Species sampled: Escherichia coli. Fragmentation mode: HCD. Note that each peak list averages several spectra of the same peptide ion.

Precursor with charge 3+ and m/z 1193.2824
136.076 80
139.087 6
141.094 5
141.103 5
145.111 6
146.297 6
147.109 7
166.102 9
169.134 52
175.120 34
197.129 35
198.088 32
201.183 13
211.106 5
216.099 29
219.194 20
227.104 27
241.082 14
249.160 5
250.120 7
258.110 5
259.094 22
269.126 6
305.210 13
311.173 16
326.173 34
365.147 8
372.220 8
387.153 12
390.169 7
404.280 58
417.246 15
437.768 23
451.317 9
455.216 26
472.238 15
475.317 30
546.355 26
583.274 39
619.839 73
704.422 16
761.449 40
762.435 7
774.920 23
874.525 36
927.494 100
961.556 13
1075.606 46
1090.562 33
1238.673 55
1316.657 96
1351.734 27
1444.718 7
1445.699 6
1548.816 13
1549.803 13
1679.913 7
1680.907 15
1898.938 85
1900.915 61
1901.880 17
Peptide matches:
1. (itraq8)-VAAGTGISNYINTIPVEEQPEYPGNLELER (secure, 99%)
PTMs: an iTRAQ 8-plex tag on the N-terminus
Calculated mass: 3576.8255 Da
Share of listed intensity explained: 78%
Protein: Pyruvate dehydrogenase E1 component (aceE, P0AFG8)
Protein positions: 51-80
Species: Escherichia coli
Stretches of unproven order: G4-T5, N12-I14, P15-E18, P20-E21, P23-E27, L28-E29
Matched peaks: 136.08 (immonium Y) | 169.13 (internal PV-CO) | 175.12 (y1) | 197.13 (internal PV) | 198.09 (internal NT-H2O) | 216.10 (internal NT) | 227.10 (internal PE) | 241.08 (internal EE-H2O) | 258.11 (internal EQ) | 259.09 (internal EE) | 269.13 (internal PGN) | 305.21 (intact tag) | 326.17 (internal PVE) | 365.15 (internal SNY) | 387.15 (internal EEQ) | 390.17 (internal PEY) | 404.28 (b1) | 417.25 (y3) | 455.22 (internal PVEE) | 475.32 (b2) | 546.36 (b3) | 583.27 (internal PVEEQ) | 704.42 (b5) | 761.45 (b6) | 874.53 (b7) | 927.49 (y8) | 961.56 (b8) | 1075.61 (b9) | 1090.56 (y9) | 1238.67 (b10) | 1316.66 (y11) | 1351.73 (b11) | 1444.72 (y12) | 1445.70 (y12 isotope) | 1548.82 (b13-H2O) | 1549.80 (b13-NH3) | 1679.91 (b14) | 1680.91 (b14 isotope) | 1898.94 (y16)